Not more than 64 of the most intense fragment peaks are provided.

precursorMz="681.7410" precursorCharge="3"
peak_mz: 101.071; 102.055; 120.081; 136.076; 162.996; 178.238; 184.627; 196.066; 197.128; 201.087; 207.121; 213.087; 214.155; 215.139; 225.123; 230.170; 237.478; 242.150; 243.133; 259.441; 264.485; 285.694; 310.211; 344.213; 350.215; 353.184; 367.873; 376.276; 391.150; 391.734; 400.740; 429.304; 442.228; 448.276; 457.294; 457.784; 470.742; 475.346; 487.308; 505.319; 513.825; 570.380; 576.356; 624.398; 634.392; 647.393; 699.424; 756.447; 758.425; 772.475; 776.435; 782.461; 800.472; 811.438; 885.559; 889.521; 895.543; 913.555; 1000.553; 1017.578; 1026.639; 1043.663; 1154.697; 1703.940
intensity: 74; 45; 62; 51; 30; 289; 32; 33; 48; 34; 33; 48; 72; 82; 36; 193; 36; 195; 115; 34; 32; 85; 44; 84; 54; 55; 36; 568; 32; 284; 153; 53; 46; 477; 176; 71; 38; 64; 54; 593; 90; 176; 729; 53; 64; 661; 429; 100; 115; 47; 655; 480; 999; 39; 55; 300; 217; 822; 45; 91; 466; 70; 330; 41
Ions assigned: 376.276 = y1, 505.319 = y2, 576.356 = y3, 647.393 = y4, 776.435 = y5, 889.521 = y6, 1017.578 = y7, 344.213 = b1, 457.294 = b2, 570.380 = b3, 699.424 = b4, 800.472 = b5, 913.555 = b6, 1026.639 = b7, 1154.697 = b8, 487.308 = y2-H2O, 758.425 = y5-H2O, 1000.553 = y7-NH3, 782.461 = b5-H2O, 895.543 = b6-H2O, 429.304 = a2, 772.475 = a5, 885.559 = a6, 197.128 = internal-TL-H2O, 201.087 = internal-EA, 214.155 = internal-LQ-CO, 215.139 = internal-TL, 225.123 = internal-LE-H2O, 242.150 = internal-LQ, 243.133 = internal-LE, 442.228 = internal-QIEA, 101.071 = Q immonium, 102.055 = E immonium, 230.170 = cleaved tag
First choice: (+229.16)-NILETLLQIEAAEK(+229.16)
Conf.: confident, 99%
Modifications: a TMT 6/10/11-plex tag on the N-terminus and a TMT 6/10/11-plex tag on K14
Chemical formula: C86[13C]8H161N19[15N]2O28
Theoretical neutral mass: 2042.2029 Da
Precursor error: -0.8 ppm
Intensity explained: 78%
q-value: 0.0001
Protein: Small ribosomal subunit protein mS35 mitochondrial conserved domain-containing protein (MRPS35, A0ABI7XJM2)
Observed mass: 2042.201 Da

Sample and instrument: The sample was taken from Felis catus. Experimental condition: material: kidney medulla. Peptides were generated by digestion with trypsin. Instrument for these spectra: Orbitrap Fusion Lumos.